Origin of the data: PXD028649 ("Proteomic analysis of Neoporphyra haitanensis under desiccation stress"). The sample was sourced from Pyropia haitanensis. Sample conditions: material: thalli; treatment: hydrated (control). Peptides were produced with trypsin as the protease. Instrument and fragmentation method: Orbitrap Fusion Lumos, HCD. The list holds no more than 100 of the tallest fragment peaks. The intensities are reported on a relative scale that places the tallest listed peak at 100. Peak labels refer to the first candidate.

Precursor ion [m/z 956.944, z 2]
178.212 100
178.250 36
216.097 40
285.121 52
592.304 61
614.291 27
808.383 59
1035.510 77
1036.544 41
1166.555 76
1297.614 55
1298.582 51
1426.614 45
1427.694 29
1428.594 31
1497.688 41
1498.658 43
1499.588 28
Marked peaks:
m/z 592.304: y5
m/z 808.383: y7 +TD
m/z 1035.510: y9 +NI
m/z 1166.555: y10 +M
m/z 1426.614: y12 +EM
m/z 1497.688: y13 +A
m/z 216.097: b2 +SQ
m/z 285.121: b3-H2O
Peptide call: SQSLAEMMNITDTSTQR
Conf.: 90%
Modifications: none
Chemical formula: C75H129N23O31S2
Residues whose order the peaks leave open: S1-Q2, S3-L4, E6-M7, N9-I10, T11-D12, T13-R17